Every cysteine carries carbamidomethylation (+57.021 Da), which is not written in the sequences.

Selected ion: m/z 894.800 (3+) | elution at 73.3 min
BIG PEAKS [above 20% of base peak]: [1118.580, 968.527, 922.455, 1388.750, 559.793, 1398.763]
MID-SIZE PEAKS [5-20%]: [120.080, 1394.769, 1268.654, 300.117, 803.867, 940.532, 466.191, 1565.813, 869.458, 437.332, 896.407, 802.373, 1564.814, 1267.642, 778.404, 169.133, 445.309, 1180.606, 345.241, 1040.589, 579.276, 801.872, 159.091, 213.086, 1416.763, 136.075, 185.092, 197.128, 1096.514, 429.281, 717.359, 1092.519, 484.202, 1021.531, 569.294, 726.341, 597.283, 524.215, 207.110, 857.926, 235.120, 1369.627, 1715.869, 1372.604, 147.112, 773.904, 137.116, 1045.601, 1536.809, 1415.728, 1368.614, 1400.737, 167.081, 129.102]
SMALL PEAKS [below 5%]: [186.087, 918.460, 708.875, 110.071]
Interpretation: RQVGPPSFVPDSPSIPVGSPNFSSVK (90%)
Mods: none
Chemical formula: C121H188N32O37
Backbone bonds with an ion: 9 of 25
Source protein: Histone-lysine N-methyltransferase 2C (KMT2C, Q8NEZ4)
Position in protein: 3508-3533
Neutral mass: 2681.378 Da
Order taken from the database: R1-F8, P10-D11, P13-I15, G18-S19, P20-V25
Matched peaks: {"immonium F": 120.080, "y1-H2O": 129.102, "y1": 147.112, "internal PS-H2O": 167.081, "internal VP-CO": 169.133, "internal PS": 185.092, "internal VP": 197.128, "internal PD": 213.086, "internal PDS": 300.117, "internal PDSPS": 484.202, "y11++": 559.793, "internal PDSPSI": 597.283, "b14-H2O++": 717.359, "b15-H2O++": 773.904, "y7": 778.404, "y17++": 857.926, "b8": 869.458, "y9": 922.455, "a9": 940.532, "b9": 968.527, "y10": 1021.531, "y11": 1118.580, "b11": 1180.606, "b12": 1267.642, "b25++": 1268.654, "y14": 1415.728, "a15": 1536.809, "b15": 1564.814, "b15 iso1": 1565.813}

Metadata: Organism(s): Homo sapiens. Sample details: extract: whole proteome; method: triplex SILAC (light/medium/heavy), basic reversed-phase fractionation, Q Exactive; silac mix: light lenalidomide 1 uM, medium lenalidomide 10 uM, heavy DMSO; fraction: 16. Digest: trypsin. For these spectra the fragmentation method was HCD.